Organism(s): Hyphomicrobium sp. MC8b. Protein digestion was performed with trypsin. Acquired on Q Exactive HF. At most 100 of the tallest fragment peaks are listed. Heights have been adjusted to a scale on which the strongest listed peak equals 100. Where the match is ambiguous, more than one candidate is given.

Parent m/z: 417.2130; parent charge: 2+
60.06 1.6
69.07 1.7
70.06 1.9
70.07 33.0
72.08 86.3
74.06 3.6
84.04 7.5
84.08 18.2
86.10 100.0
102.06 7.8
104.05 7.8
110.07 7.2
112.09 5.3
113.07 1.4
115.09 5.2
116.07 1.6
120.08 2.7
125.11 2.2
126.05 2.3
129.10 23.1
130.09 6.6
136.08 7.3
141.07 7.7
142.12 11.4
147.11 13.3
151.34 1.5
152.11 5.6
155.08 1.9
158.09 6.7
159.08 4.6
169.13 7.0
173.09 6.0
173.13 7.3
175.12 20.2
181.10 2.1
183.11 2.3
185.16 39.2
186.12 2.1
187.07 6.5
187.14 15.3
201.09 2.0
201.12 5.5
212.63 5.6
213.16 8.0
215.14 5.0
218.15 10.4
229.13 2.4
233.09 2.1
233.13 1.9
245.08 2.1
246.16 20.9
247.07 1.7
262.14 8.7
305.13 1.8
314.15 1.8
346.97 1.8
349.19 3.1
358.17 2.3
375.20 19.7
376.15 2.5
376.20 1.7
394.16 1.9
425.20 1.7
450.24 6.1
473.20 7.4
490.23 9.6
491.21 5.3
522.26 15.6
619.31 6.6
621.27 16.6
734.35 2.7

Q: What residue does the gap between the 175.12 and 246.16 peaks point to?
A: The residue matching the gap of 71.04 is alanine (A), residue mass 71.04.

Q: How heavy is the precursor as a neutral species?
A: 832.411 Da. Working: subtract the proton mass 1.00728 from the m/z, then multiply by 2.

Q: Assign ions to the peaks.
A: 72.08 [immonium V] | 84.04 [immonium E-H2O] | 86.10 [immonium L/I] | 102.06 [immonium E] | 104.05 [immonium M] | 112.09 [immonium R-NH3] | 158.09 [y1-NH3+] | 173.09 [internal EA-CO] | 175.12 [y1+] | 185.16 [a2+] | 201.09 [internal EA] | 213.16 [b2+] | 229.13 [y2-NH3+] | 245.08 [internal DE] | 246.16 [y2+] | 247.07 [internal MD] | 358.17 [y3-NH3+] | 375.20 [y3+] | 473.20 [y4-NH3+] | 490.23 [y4+] | 621.27 [y5+] | 734.35 [y6+]

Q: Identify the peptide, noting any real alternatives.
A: VLMDEAR
Confidence: confident, 99%
Next best: -

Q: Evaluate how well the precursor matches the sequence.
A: Taking 417.2129 as the calculated m/z, the error equals +0.2 ppm.

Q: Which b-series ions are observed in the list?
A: b2.

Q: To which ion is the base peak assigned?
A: The ion at m/z 86.10 is immonium L/I, corresponding to the immonium ion of leucine or isoleucine.

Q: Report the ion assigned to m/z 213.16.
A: You are looking at b2+ at m/z 213.16, which corresponds to the first 2 residues (VL), charge 1+.